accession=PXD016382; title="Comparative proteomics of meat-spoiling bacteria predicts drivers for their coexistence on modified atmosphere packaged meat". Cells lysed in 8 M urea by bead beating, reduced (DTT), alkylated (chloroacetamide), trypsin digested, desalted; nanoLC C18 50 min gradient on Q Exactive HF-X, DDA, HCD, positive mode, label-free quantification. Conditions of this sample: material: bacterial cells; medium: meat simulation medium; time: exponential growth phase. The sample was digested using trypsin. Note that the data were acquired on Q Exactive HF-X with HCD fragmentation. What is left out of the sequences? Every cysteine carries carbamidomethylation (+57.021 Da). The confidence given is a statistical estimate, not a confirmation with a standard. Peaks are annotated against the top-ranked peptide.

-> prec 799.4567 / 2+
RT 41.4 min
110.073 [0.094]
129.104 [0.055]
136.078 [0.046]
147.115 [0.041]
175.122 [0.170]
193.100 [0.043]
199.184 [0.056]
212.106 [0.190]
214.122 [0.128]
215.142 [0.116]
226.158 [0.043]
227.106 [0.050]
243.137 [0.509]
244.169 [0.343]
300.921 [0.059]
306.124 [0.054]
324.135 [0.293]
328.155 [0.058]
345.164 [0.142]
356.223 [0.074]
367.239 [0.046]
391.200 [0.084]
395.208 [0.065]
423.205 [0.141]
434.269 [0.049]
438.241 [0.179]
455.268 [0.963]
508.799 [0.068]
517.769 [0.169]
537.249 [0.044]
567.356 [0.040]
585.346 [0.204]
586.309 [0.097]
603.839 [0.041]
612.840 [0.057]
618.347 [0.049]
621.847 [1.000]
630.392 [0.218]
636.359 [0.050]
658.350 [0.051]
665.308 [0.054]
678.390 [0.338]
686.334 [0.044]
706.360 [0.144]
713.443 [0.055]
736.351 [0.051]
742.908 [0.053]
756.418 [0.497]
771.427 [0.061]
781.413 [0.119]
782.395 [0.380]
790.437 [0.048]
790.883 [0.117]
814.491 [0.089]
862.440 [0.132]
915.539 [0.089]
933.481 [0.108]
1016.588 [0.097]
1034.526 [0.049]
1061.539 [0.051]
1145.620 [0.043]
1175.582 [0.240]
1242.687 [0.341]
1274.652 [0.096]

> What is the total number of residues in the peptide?
The peptide has 14 residues.

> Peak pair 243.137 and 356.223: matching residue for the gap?
Gap 113.086: leucine or isoleucine (L/I), residue mass 113.084.

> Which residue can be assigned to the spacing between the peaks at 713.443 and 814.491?
Spacing 101.048 -> threonine (T), residue mass 101.048.

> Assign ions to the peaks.
175.122: y1
585.346: y5
713.443: y6
814.491: y7
915.539: y8
1016.588: y9
508.799: y9++
1242.687: y11
621.847: y11++
678.390: y12++
742.908: y13++
243.137: b2
356.223: b3
612.840: y11-H2O++
215.142: a2
328.155: int(PET)
658.350: int(PETTTK)

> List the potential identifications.
LELPETTTKPVVDR (firm)